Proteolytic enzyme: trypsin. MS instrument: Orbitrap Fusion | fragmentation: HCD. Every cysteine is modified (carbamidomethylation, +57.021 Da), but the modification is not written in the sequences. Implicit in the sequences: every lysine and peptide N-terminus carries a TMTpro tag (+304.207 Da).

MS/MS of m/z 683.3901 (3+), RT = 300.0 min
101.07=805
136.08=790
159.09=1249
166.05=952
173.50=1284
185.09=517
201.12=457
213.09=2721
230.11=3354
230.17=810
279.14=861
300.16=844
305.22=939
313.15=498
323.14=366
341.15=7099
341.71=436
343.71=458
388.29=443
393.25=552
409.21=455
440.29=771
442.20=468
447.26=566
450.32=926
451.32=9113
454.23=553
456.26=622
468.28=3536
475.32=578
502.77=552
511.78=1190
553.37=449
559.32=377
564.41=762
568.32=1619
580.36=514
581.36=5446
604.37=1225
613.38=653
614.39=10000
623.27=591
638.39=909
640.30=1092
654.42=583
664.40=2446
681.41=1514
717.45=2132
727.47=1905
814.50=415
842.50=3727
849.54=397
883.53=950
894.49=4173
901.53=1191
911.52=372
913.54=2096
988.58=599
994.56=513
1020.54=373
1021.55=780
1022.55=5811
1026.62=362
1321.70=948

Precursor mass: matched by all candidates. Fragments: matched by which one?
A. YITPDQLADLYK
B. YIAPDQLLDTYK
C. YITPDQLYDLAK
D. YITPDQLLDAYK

The peptide is YITPDQLADLYK (A). Matched b and y ions stand at 11 for A, 4 for B, 7 for C and 8 for D.

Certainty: confident, 99%
Fragment matches: imm(Q) 101.07 | imm(Y) 136.08 | internal PD-28 185.09 | internal PD 213.09 | internal LAD 300.16 | intact tag 305.22 | internal PDQ 341.15 | a1 440.29 | internal TPDQ 442.20 | y1 451.32 | internal PDQL 454.23 | b1 468.28 | a2 553.37 | b2 581.36 | y2 614.39 | internal PDQLAD 640.30 | a3 654.42 | b3-18 664.40 | y3 727.47 | y4 842.50 | b5 894.49 | y5 913.54 | a6 994.56 | b6 1022.55 | y6 1026.62 | b9 1321.70